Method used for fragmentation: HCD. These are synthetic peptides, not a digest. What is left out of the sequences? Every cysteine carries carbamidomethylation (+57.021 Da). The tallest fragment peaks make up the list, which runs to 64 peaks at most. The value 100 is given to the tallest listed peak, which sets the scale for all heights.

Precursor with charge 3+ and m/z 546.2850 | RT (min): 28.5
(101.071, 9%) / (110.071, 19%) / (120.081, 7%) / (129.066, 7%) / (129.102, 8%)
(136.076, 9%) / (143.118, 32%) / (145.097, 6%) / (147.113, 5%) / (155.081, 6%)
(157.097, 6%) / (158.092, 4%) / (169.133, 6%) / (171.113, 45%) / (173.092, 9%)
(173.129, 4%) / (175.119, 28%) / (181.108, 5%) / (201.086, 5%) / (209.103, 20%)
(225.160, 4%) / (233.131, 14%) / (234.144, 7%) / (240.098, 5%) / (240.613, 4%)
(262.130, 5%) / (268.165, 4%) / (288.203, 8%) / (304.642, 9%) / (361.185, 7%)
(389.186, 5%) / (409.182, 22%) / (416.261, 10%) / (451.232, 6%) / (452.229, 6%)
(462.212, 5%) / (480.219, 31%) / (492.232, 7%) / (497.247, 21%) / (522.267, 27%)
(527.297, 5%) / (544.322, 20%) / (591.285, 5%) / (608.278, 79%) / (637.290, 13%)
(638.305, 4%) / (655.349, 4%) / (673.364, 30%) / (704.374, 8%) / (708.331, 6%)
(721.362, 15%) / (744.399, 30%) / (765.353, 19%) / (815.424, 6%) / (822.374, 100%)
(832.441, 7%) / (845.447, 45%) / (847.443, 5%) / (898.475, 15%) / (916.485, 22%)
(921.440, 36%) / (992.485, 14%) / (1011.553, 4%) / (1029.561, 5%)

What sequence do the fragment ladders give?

For the precursor at m/z 546.2850 in charge state 3+, the neutral mass is 1635.833 Da.

y-ion ladder, read starting at the C-terminus, from H2O plus a proton (19.018):
y1 175.119: +156.101 = R
y2 288.203: +113.084 = L/I
y3 416.261: +128.058 = Q
y4 544.322: +128.061 = Q
y5 673.364: +129.042 = E
y6 744.399: +71.035 = A
y7 845.447: +101.048 = T
y8 916.485: +71.038 = A
y9 1029.561: +113.076 = L/I
The gap from the last y ion to the whole peptide (MH+) is 607.28, which corresponds to a gap (residues unknown)

The b series goes from the N-terminus, and its starting value is a proton (1.007):
b2 209.103: +208.096 = maybe A + H; order not shown
b4 409.182: +200.079 = maybe A + E; order not shown
b5 480.219: +71.037 = A
b6 608.278: +128.059 = Q
b7 721.362: +113.084 = L/I

These singly charged ions give only part of the sequence: [gap 208.096][gap 200.079]AQLATAEQQLR. L is written for L/I.

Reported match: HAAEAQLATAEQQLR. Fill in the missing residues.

208.096 Da is HA, whose residues add up to 208.096.
200.079 Da is AE, whose residues add up to 200.080.
Its calculated mass is 1635.833 Da, and the precursor gives 1635.833.

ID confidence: 99%
Peak annotations: 175.119 y1, 288.203 y2, 416.261 y3, 544.322 y4, 673.364 y5, 744.399 y6, 845.447 y7, 916.485 y8, 1029.561 y9, 209.103 b2, 409.182 b4, 480.219 b5, 240.613 b5^2, 608.278 b6, 304.642 b6^2, 721.362 b7, 361.185 b7^2, 158.092 y1-NH3, 527.297 y4-NH3, 655.349 y5-H2O, 898.475 y8-H2O, 1011.553 y9-H2O, 262.130 b3-H2O, 462.212 b5-H2O, 181.108 a2, 145.097 AT-CO internal, 155.081 AT-H2O internal, 173.092 AT internal, 201.086 AE internal, 101.071 imm. Q, 110.071 imm. H